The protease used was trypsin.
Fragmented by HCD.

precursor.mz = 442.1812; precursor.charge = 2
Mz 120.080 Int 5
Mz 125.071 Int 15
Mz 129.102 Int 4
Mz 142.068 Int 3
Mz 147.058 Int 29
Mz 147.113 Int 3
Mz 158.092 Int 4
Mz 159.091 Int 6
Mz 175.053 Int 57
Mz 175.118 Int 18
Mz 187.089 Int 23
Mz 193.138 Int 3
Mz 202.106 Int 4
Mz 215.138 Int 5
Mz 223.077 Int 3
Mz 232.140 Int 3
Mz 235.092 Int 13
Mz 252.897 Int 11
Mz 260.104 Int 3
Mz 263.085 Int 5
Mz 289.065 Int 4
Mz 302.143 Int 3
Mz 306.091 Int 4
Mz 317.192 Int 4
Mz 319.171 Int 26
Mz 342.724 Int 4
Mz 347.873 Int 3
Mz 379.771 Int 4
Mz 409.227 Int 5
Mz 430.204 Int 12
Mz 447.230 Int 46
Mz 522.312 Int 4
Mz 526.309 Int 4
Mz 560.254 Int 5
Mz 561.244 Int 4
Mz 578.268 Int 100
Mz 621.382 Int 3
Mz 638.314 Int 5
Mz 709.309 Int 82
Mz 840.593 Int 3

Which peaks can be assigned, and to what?
  147.06 a1
  158.09 y1-NH3
  175.05 b1
  175.12 y1
  232.14 y2
  235.09 int(MM-CO)
  260.10 int(MQ)
  263.09 int(MM)
  302.14 y3-NH3
  306.09 b2
  319.17 y3
  430.20 y4-NH3
  447.23 y4
  560.25 y5-H2O
  561.24 y5-NH3
  578.27 y5
  709.31 y6

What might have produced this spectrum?
(+43.01)-MMMQSGR
Assignment confidence: confident

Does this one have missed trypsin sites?
None were missed.

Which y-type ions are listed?
y1, y2, y3, y4, y5 and y6.

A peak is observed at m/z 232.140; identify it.
That peak, m/z 232.140, is y2: the last 2 residues (GR), charge 1+.